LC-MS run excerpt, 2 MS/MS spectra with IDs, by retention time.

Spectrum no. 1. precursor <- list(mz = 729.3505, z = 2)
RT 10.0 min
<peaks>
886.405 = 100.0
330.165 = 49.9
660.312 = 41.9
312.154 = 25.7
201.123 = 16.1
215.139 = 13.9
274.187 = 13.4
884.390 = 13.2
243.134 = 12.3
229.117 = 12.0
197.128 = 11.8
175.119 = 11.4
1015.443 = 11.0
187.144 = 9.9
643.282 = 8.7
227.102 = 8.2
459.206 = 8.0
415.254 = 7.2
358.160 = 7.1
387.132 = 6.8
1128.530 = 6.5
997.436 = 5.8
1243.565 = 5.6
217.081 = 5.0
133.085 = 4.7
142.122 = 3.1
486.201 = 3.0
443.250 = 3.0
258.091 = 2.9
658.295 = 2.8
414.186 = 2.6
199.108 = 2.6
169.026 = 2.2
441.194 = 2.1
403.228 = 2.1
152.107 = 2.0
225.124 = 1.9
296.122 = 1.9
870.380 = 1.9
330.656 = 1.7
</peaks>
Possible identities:
1. LTDLEPEPC[Carbamidomethyl]EVR - 99%
Chemical formula: C61H100N16O23S
Monoisotopic mass: 1456.6868 Da
Peak labels:
y1 175.12
a2 187.14
b2-H2O 197.13
int EP-CO 199.11
int DL-CO 201.12
b2 215.14
int TD 217.08
int LE-H2O 225.12
int EP 227.10
int DL 229.12
int LE 243.13
int PC[Carbamidomethyl] 258.09
y2 274.19
b3-H2O 312.15
b3 330.17
int DLE 358.16
int EPC[Carbamidomethyl] 387.13
y3 403.23
a4 415.25
b4 443.25
int TDLE 459.21
int PC[Carbamidomethyl]EV 486.20
y5-NH3 643.28
y5 660.31
y7 886.41
y8-H2O 997.44
y8 1015.44
y9 1128.53
y10 1243.57

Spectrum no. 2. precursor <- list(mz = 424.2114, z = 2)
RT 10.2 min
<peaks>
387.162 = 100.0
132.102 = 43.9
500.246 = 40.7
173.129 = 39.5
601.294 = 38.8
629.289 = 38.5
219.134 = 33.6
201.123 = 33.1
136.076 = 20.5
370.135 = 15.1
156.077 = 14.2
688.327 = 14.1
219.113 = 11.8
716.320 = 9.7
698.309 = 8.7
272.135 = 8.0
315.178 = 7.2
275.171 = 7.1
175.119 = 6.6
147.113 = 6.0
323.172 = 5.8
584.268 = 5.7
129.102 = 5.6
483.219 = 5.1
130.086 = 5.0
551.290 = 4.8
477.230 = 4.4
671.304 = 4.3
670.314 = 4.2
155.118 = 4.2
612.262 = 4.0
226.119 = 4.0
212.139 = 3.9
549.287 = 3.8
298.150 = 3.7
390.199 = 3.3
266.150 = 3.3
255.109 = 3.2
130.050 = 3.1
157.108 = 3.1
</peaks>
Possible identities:
1. RDDLESL - 98%
Chemical formula: C34H58N10O15
Monoisotopic mass: 846.4083 Da
Specificity: one end was not made by the enzyme
Peak labels:
y1 132.10
y2-H2O 201.12
y2 219.13
b2-NH3 255.11
b2 272.14
b3-NH3 370.14
b3 387.16
b4-NH3 483.22
b4 500.25
a5 601.29
b5-NH3 612.26
b5 629.29
a6 688.33
b6-H2O 698.31
b6 716.32

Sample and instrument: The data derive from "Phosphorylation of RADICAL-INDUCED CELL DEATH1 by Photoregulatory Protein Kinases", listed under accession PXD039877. The biological source of the sample is Arabidopsis thaliana. The study asks which kinases phosphorylate the plant transcriptional co-regulator RCD1 and where. Recombinant GST-RCD1 was phosphorylated in vitro by each of four photoregulatory protein kinases (PPK1-4) or left without kinase, and phosphopeptides were mapped by LC-MS/MS; an in vivo immunoprecipitate of RCD1 from Arabidopsis was also analysed. In vitro kinase assay with GST-RCD1 and GST-PPKs; SDS-PAGE, in-gel trypsin digestion, TiO2 phosphopeptide enrichment. Conditions of this sample: material: recombinant GST-RCD1 protein; treatment: in vitro kinase assay with GST-PPK3; extract: TiO2 phosphopeptide enrichment. Peptides were generated by digestion with trypsin. Which instrument and fragmentation? Q Exactive HF and HCD.